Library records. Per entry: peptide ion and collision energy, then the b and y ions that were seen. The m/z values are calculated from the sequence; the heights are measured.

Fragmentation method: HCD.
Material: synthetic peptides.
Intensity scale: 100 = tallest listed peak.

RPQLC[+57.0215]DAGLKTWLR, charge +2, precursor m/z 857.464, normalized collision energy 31
175.119	61	y1+
254.161	12	b2+
288.203	6	y2+
474.282	8	y3+
620.827	6	b11++
703.425	7	y5+
770.361	100	b6+
779.414	29	y13++
841.398	7	b7+
944.568	89	y8+
1011.504	16	b9+
1139.599	10	b10+
1219.625	6	y10+
1539.810	15	b13+
1557.821	25	y13+

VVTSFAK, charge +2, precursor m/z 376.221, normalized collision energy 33
147.113	35	y1+
199.144	21	b2+
218.150	37	y2+
365.218	26	y3+
452.250	22	y4+
553.298	100	y5+
652.366	31	y6+

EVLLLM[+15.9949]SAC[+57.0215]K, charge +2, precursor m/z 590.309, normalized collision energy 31
147.113	6	y1+
229.118	53	b2+
307.143	22	y2+
342.202	24	b3+
363.170	10	y6++
378.181	8	y3+
419.712	6	y7++
455.286	6	b4+
465.213	29	y4+
476.254	5	y8++
612.248	57	y5+
725.332	100	y6+
838.416	59	y7+
951.500	51	y8+

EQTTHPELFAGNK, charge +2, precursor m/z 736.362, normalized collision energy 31
147.113	40	y1+
258.108	22	b2+
261.156	9	y2+
318.177	21	y3+
389.214	22	y4+
506.764	13	y9++
597.263	30	b5+
607.812	15	y11++
649.367	11	y6+
875.462	100	y8+
936.442	13	b8+
1012.521	16	y9+
1083.510	9	b9+
1211.569	10	b11+
1214.616	16	y11+
1325.612	11	b12+